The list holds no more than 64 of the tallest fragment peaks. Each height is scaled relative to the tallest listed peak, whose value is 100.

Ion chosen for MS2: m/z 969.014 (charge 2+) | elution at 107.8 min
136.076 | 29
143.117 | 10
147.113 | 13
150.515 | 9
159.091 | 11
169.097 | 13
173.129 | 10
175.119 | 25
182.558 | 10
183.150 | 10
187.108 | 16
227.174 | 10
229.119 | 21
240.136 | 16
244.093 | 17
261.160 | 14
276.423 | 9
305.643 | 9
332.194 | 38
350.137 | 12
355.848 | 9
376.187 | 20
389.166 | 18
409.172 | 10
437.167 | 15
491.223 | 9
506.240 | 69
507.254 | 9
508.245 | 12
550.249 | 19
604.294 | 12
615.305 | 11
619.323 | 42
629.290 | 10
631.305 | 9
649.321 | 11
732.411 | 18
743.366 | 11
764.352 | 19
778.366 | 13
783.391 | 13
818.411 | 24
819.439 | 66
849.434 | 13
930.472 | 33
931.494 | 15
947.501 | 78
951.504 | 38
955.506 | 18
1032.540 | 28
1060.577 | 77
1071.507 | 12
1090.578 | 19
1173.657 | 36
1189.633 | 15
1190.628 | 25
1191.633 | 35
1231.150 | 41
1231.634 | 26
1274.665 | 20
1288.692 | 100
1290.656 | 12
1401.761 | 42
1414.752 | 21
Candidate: VSSDFLDLIQSLLC(+71.04)GQK [90%]
Mods: propionamide on C14
Molecular formula: C85H141N21O28S
Calculated mass: 1935.9976 Da
Backbone bonds with an ion: 13 of 16
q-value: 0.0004
Species: Homo sapiens
Neutral mass: 1936.013 Da
Residues the ladder does not order: V1-S2, S3-D4, G15-Q16
Fragment assignments: 1288.69 y11+ | 947.50 y8+ | 1060.58 y9+ | 506.24 y4+ | 819.44 y7+ | 1401.76 y12+ | 619.32 y5+ | 332.19 y3+ | 1173.66 y10+ | 930.47 y8-NH3+ | 229.12 internal LD | 1414.75 b13-NH3+ | 376.19 internal DFL | 764.35 b7+ | 732.41 y6+ | 389.17 b4+ | 187.11 b2+ | 437.17 internal SSDF | 261.16 internal FL | 147.11 y1+ | 169.10 b2-H2O+ | 350.14 internal SDF | 649.32 b6+ | 227.17 internal LI | 631.31 b6-H2O+

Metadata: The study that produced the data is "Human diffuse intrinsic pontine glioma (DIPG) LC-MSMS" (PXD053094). The sample is from Homo sapiens. Sample details: material: anti-Flag immunoprecipitate from whole-cell lysate; extract: Flag affinity pull-down, SDS-PAGE gel bands. Digestion: trypsin. Which instrument and fragmentation? Q Exactive HF and HCD.